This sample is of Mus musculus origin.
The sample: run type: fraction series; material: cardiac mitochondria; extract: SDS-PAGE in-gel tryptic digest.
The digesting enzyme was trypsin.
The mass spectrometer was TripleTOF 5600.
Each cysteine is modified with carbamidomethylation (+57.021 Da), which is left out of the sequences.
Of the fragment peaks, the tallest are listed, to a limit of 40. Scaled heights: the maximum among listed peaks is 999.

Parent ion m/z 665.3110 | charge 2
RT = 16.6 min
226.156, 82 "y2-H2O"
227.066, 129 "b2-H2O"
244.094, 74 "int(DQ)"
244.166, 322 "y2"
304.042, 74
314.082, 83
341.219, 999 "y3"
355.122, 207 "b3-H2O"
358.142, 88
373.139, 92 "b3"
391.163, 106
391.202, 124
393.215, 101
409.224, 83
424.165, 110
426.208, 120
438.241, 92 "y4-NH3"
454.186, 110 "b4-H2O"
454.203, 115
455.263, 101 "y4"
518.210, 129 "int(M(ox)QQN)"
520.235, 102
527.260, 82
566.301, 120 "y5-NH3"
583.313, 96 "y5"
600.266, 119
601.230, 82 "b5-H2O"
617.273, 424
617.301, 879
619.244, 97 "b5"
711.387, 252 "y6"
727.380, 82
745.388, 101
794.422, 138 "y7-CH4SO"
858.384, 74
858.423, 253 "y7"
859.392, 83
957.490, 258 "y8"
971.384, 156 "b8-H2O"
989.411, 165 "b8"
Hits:
1. EDQVM(ox)QQNPPK	high, 99%
Calculated mass: 1328.6031 Da
Precursor error: +3.3 ppm
Matched intensity: 57%
Backbone bonds with an ion: 7 of 10
Residues the ladder does not order: E1-Q3, P10-K11